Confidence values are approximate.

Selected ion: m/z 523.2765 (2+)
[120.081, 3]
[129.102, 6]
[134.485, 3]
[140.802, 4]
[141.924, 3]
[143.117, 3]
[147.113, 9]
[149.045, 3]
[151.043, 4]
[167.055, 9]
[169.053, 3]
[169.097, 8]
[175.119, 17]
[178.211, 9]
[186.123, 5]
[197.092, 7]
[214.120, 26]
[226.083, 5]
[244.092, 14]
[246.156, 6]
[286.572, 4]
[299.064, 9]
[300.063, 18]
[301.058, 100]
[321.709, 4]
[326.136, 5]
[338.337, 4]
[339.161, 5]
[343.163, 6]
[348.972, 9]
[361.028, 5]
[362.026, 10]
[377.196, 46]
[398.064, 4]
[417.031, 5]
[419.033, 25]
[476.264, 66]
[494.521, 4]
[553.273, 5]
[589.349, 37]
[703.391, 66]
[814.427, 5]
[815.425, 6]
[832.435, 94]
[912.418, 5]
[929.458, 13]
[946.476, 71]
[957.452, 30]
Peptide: VNENLVMAR
Confidence: almost certain
Next best: none in contention
Chemical formula: C43H76N14O14S
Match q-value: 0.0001
Protein match: Dipeptidyl peptidase 3 (LOC113495042, A0A7E5VMK3)
Observed mass: 1044.538 Da
Residues the ladder does not order: none
Annotated peaks: 175.119 -> y1; 186.123 -> a2; 197.092 -> b2-NH3; 214.120 -> b2; 226.083 -> int. NE-H2O; 244.092 -> int. NE; 246.156 -> y2; 326.136 -> b3-NH3; 343.163 -> b3; 377.196 -> y3; 476.264 -> y4; 589.349 -> y5; 703.391 -> y6; 814.427 -> y7-H2O; 832.435 -> y7; 929.458 -> y8-NH3; 946.476 -> y8

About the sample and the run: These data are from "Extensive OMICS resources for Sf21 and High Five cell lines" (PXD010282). Species in the dataset: Spodoptera frugiperda and Trichoplusia ni. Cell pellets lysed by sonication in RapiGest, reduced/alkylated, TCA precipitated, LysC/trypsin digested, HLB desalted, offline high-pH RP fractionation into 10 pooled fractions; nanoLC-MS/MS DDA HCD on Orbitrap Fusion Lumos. Recorded for this sample: strain: High Five; material: cells; extract: tryptic peptides, high pH reversed-phase prefractionated; method: MaxQuant Andromeda peak list, HCD FTMS. Proteins were digested with trypsin. Charge deconvolution was applied to those fragments whose charge was readable.